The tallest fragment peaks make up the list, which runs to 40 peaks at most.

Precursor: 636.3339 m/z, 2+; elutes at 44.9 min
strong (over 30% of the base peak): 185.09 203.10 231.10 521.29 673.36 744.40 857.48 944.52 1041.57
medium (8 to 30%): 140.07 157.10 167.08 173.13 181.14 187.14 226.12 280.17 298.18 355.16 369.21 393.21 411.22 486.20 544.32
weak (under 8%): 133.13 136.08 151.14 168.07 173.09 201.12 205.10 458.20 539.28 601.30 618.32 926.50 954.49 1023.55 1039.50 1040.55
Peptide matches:
  TEPSIAEYTVR[Label:13C(6)]	0.99
PTMs: a heavy SILAC label on R11
Elemental formula: C49[13C]6H88N14O20
Calculated mass: 1270.6501 Da
Share of listed intensity explained: 81%
Bonds covered: 7 of 10
Protein match: DnaJ homolog subfamily C member 3 (DNAJC3, Q13217)
Taxon: Homo sapiens
Residues the ladder does not order: T1-E2, Y8-V10
Ion assignments: 136.08 imm Y, 157.10 int PS-CO, 167.08 int PS-H2O, 173.13 int SI-CO, 181.14 y1+, 185.09 int PS, 201.12 int SI, 203.10 a2+, 231.10 b2+, 280.17 int PSI-H2O, 298.18 int PSI, 369.21 int PSIA, 521.29 y9++, 544.32 y4+, 673.36 y5+, 744.40 y6+, 857.48 y7+, 926.50 y8-H2O+, 944.52 y8+, 1023.55 y9-H2O+, 1041.57 y9+

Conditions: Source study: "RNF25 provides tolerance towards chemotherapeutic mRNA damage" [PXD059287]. Material from Homo sapiens was analysed. Sample conditions: strain: HAP1; material: cells; dose: 5 µM; time: 4 hours; extract: diGly (ubiquitin remnant) peptide enrichment. The sample was digested using trypsin. Mass spectrometer: Q Exactive Plus. Fragmentation method: HCD.